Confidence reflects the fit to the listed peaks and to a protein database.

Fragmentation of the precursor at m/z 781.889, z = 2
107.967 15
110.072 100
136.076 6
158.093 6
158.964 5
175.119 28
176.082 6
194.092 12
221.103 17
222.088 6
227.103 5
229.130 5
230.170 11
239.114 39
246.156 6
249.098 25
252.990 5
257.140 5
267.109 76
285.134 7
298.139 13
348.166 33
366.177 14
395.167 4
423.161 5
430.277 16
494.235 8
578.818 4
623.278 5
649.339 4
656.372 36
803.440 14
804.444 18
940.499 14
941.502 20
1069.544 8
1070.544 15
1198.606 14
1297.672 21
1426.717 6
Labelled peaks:
175.12 y1
246.16 y2
430.28 y4
656.37 y6
803.44 y7
940.50 y8
1069.54 y9
267.11 b2
366.18 b3
494.24 b4
623.28 b5
158.09 y1-NH3
229.13 y2-NH3
249.10 b2-H2O
348.17 b3-H2O
239.11 a2
227.10 int. PE
257.14 int. HF-CO
285.13 int. HF
298.14 int. PEA
395.17 int. QEH
110.07 Imm-H
Hits:
#1 HEVQEHFPEALAR (0.99)
Modifications: none; Formula: C69H103N21O21; Calculated mass: 1561.7637 Da; Explained intensity: 71%; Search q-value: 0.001; Precursor neutral mass: 1561.763 Da; Residues whose order the peaks leave open: H1-E2, P8-E9, A10-L11

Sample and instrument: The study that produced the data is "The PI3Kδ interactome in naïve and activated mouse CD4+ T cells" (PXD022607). The sample originates from Mus musculus. Sample details: material: CD4+ T cell blasts; extract: streptavidin affinity purification; mixed: p110δ-AviTag vs control pull-down, unstimulated vs TCR-stimulated. Proteolysis: trypsin. Acquisition: HCD on Q Exactive Plus.